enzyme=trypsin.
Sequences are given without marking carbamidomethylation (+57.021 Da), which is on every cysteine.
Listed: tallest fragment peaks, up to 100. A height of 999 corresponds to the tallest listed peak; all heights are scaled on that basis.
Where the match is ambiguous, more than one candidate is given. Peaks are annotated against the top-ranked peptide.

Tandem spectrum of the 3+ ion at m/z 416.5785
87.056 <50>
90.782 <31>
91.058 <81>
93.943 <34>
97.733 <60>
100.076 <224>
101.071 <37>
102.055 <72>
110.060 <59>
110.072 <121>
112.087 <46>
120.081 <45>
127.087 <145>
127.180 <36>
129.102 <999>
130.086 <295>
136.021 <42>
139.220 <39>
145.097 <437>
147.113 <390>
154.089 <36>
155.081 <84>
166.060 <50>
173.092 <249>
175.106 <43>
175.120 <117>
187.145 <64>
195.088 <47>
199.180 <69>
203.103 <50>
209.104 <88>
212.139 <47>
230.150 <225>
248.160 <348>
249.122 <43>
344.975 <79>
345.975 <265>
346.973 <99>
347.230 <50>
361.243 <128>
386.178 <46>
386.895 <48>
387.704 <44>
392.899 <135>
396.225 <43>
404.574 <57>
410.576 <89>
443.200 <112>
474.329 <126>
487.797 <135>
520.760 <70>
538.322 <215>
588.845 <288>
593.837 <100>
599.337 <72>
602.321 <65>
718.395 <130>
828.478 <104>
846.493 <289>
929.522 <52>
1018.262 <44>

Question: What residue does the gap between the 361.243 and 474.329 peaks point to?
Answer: The match is leucine or isoleucine (L/I): gap 113.086, residue mass 113.084.

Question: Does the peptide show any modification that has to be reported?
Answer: Modifications to report: none.

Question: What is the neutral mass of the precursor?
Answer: Taking the proton mass 1.00728 off the m/z and then multiplying by 3 gives 1246.714 Da.

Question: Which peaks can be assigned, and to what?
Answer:
102.06,E immonium
129.10,y1-H2O
130.09,y1-NH3
145.10,a2
147.11,y1
155.08,b2-H2O
173.09,b2
175.11,internal TT-CO
203.10,internal TT
230.15,y2-H2O
248.16,y2
361.24,y3
387.70,b7(2+)
392.90,y10(3+)
410.58,p-H2O(3+)
474.33,y4
487.80,y8(2+)
538.32,y9(2+)
588.85,y10(2+)
718.40,y6
828.48,y7-H2O
846.49,y7

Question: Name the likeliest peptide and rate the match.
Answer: ATTKKEDIITK
Match confidence: confident, 99%